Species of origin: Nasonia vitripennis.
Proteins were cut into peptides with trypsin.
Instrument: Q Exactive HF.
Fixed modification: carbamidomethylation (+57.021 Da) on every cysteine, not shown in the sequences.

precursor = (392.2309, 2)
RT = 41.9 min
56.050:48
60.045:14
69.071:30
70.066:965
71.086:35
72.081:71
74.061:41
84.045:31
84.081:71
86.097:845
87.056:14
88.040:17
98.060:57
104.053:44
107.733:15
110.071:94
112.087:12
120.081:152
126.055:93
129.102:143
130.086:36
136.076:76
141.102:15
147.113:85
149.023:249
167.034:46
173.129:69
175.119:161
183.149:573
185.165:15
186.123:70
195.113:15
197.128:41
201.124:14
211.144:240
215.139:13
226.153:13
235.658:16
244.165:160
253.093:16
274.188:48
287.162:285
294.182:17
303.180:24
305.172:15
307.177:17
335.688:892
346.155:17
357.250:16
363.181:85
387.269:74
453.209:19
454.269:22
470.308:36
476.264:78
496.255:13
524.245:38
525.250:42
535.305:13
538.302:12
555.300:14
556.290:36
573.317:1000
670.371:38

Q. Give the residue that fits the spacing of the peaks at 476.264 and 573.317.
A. The gap is 97.053, which matches proline (P), residue mass 97.053.

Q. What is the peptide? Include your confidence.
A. LPPIGMR
Reliability: high, 99%
Alternatives: n/a

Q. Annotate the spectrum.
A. y(5) 573.32; immonium P 70.07; y(6)++ 335.69; immonium L/I 86.10; a(2) 183.15; y(5)++ 287.16; b(2) 211.14; y(1) 175.12; y(3) 363.18; y(4) 476.26; immonium M 104.05; y(6) 670.37; y(5)-NH3 556.29; y(3)-NH3 346.16; internal PP 195.11; internal PPIGM 496.26; immonium R-NH3 112.09

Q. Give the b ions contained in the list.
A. b2.

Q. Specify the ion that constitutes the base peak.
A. The signal at m/z 573.317 corresponds to y(5), namely the last 5 residues (PIGMR), charge 1+.

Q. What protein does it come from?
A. NADP-dependent oxidoreductase domain-containing protein (100114086, A0A7M7GCF8), residues 101 to 107.